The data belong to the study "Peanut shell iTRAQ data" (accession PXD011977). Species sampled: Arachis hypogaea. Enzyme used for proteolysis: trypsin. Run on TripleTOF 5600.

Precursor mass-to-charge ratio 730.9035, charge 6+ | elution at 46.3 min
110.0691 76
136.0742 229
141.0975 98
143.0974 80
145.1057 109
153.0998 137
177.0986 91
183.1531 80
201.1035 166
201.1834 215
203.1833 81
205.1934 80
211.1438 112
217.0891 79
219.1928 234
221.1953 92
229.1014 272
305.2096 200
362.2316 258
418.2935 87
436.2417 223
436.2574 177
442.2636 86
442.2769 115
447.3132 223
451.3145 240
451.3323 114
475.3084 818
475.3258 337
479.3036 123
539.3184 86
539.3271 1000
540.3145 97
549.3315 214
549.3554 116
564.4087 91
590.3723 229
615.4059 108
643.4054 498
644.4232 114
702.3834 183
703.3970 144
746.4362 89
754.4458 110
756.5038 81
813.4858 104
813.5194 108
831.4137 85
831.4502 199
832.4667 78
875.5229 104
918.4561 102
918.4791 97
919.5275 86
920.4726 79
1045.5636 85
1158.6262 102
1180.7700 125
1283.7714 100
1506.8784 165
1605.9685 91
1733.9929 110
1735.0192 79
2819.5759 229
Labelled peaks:
y1	451.3145
y2	564.4087
y18	2819.5759
b1	362.2316
b2	475.3258
b4	643.4054
b5	756.5038
b6	813.5194
y9-NH3	1733.9929
immonium H	110.0691
immonium Y	136.0742
Peptide: [iTRAQ8plex]-GLPAIGFSPMANTPILLHDHNEFLSK[iTRAQ8plex]DEYLK[iTRAQ8plex], probability 90%
Modified residues: an iTRAQ 8-plex tag on the N-terminus, an iTRAQ 8-plex tag on K26 and an iTRAQ 8-plex tag on K31
Theoretical neutral mass: 4379.3756 Da
Error: +0.4 ppm
Intensity explained: 21%
Bonds covered: 8 of 30
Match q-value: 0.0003
Measured neutral mass: 4379.377 Da
Order taken from the database: P3-A4, F7-T13, P14-Y29